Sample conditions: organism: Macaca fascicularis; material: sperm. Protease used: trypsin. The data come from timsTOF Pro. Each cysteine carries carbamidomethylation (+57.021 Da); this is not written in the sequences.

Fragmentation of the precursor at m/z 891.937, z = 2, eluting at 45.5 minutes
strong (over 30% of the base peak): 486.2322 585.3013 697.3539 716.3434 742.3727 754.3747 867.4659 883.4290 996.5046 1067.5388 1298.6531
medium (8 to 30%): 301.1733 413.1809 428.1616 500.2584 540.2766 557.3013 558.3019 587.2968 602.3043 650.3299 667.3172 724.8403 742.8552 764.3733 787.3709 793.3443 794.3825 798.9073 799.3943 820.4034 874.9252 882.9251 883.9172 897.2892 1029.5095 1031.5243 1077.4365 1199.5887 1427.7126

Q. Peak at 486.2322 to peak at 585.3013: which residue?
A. Between the peaks lies a gap of 99.0691, matching valine (V), for which the residue mass is 99.0684.

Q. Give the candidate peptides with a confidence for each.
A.
#1 WLGEVMAEIGPTHSQK, probability 99%

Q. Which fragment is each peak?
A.
  486.2322 b(4)
  585.3013 b(5)
  697.3539 y(6)
  716.3434 b(6)
  742.3727 y(14)^2
  754.3747 y(7)
  787.3709 b(7)
  798.9073 y(15)^2
  867.4659 y(8)
  882.9251 parent-H2O^2
  883.4290 parent-NH3^2
  996.5046 y(9)
  1029.5095 b(9)
  1067.5388 y(10)

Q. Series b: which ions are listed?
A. b4, b5, b6, b7 and b9.

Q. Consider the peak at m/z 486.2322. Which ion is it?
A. The peak at m/z 486.2322 is assigned to b(4), which represents the first 4 residues (WLGE), charge 1+.